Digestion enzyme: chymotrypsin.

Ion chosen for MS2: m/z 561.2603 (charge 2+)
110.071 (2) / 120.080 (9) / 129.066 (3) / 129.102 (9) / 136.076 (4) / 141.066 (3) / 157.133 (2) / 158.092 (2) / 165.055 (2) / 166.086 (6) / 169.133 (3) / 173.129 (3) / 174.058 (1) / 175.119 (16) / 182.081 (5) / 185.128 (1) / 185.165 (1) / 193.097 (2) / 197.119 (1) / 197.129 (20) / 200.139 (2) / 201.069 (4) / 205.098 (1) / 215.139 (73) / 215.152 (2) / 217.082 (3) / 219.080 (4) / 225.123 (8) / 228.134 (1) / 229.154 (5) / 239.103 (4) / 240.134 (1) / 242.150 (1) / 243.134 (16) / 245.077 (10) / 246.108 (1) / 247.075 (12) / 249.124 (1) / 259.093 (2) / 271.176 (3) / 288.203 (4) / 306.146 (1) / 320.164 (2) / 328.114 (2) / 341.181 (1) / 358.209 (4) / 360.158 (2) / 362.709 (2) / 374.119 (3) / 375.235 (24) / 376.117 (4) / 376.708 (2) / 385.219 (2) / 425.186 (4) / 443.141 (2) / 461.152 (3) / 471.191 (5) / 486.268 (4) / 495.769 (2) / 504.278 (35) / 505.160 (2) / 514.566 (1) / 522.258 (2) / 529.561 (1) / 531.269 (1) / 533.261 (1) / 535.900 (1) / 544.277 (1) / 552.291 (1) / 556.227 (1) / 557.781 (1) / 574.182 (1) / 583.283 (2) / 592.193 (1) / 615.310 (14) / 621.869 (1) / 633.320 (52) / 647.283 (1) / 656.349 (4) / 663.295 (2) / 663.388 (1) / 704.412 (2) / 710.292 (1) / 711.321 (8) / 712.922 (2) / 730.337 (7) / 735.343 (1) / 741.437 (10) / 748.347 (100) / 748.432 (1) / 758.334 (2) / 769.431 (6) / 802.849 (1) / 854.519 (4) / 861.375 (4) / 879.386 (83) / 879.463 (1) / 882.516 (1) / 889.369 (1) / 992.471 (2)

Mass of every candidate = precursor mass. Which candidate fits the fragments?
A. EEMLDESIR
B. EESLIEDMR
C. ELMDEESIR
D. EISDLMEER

Answer: C
How many b and y ions match? 6 for A, 3 for B, 9 for C and 4 for D.

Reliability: 99%
Interpreted peaks:
748.347 → y6
879.386 → y7
215.139 → a2
633.320 → y5
504.278 → y4
375.235 → y3
175.119 → y1
243.134 → b2
615.310 → y5-H2O
247.075 → internal-MD
245.077 → internal-DE
225.123 → b2-H2O
730.337 → y6-H2O
471.191 → b4-H2O
486.268 → y4-H2O
376.117 → internal-MDE
219.080 → internal-MD-CO
861.375 → y7-H2O
288.203 → y2
358.209 → y3-NH3
374.119 → internal-DEE
217.082 → internal-ES
461.152 → internal-DEES
271.176 → y2-NH3
158.092 → y1-NH3
992.471 → y8
505.160 → internal-MDEE
259.093 → internal-EE
360.158 → internal-LMD